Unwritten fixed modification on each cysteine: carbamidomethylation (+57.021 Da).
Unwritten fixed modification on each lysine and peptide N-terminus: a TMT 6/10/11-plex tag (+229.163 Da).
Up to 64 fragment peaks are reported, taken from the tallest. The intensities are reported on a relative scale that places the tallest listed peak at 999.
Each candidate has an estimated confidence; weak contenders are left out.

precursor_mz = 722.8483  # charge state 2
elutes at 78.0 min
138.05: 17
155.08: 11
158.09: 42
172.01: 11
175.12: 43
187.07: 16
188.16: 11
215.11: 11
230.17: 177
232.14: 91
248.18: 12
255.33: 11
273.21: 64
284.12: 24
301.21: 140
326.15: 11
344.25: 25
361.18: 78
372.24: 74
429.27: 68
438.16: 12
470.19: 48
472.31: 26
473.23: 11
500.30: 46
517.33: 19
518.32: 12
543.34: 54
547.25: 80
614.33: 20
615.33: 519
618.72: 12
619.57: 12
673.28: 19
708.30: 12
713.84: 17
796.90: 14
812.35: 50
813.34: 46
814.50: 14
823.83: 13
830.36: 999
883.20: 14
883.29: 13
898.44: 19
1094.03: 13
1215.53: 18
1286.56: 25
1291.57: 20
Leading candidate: AAGADPGEGEEGR
Certainty: very strong, 99%
Other possibilities: -
Monoisotopic mass: 1443.6793 Da | Precursor error: +1.9 ppm | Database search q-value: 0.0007 | Protein: WD repeat-containing protein 81 (WDR81, Q562E7) | Location: 706-718
Annotated peaks:
138.05: 17 [?]
155.08: 11 [internal-PG]
158.09: 42 [y1-NH3+]
172.01: 11 [?]
175.12: 43 [y1+]
187.07: 16 [internal-AD]
188.16: 11 [?]
215.11: 11 [y2-NH3+]
230.17: 177 [whole tag]
232.14: 91 [y2+]
248.18: 12 [?]
255.33: 11 [?]
273.21: 64 [a1+]
284.12: 24 [internal-ADP]
301.21: 140 [b1+]
326.15: 11 [?]
344.25: 25 [a2+]
361.18: 78 [y3+]
372.24: 74 [b2+]
429.27: 68 [b3+]
438.16: 12 [?]
470.19: 48 [internal-PGEGE]
472.31: 26 [a4+]
473.23: 11 [?]
500.30: 46 [b4+]
517.33: 19 [?]
518.32: 12 [?]
543.34: 54 [?]
547.25: 80 [y5+]
614.33: 20 [?]
615.33: 519 [b5+]
618.72: 12 [?]
619.57: 12 [?]
673.28: 19 [?]
708.30: 12 [?]
713.84: 17 [p-H2O++]
796.90: 14 [?]
812.35: 50 [y8-H2O+]
813.34: 46 [y8-NH3+]
814.50: 14 [?]
823.83: 13 [?]
830.36: 999 [y8+]
883.20: 14 [?]
883.29: 13 [?]
898.44: 19 [b8+]
1094.03: 13 [?]
1215.53: 18 [?]
1286.56: 25 [?]
1291.57: 20 [?]

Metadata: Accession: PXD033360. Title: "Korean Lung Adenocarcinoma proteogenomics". The analysed material came from Homo sapiens. Conditions of this sample: material: lung tissue; clinical group: never-smoker lung adenocarcinoma without EGFR or ALK alteration; extract: tryptic peptides, high-pH reversed-phase fraction, global proteome; fraction: 20. Proteolytic enzyme: trypsin. MS instrument: Q Exactive | fragmentation: HCD.